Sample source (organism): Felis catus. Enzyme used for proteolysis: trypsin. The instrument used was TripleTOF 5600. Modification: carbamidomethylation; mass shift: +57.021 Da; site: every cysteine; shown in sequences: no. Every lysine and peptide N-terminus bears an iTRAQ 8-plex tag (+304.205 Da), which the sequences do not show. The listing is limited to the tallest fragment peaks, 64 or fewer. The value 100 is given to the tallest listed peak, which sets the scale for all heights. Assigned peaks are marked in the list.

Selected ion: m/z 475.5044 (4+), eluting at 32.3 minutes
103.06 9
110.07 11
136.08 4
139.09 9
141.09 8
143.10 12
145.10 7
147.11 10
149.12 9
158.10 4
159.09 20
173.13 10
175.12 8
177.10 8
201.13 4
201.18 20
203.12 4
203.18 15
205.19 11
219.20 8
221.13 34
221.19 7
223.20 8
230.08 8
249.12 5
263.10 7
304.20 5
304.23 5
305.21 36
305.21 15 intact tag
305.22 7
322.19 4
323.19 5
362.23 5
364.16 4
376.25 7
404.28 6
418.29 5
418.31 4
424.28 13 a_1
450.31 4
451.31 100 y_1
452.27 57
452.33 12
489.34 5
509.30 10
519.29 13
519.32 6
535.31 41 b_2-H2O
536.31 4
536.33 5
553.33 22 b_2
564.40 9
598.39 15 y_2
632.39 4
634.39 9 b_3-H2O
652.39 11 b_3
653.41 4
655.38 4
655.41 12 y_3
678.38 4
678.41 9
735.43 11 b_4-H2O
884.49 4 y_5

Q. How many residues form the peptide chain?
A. The peptide is 11 residues long.

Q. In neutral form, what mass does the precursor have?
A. Subtract 1.00728 from the m/z and multiply the result by 4: 1897.988 Da.

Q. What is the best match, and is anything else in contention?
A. {"FTVTFDNDGFK": "confident, 99%"}

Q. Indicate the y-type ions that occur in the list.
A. y1, y2, y3 and y5.

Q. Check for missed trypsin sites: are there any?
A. No site was missed.

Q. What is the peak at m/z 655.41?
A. m/z: 655.41 | Ion: y_3 | Description: the last 3 residues (GFK), charge 1+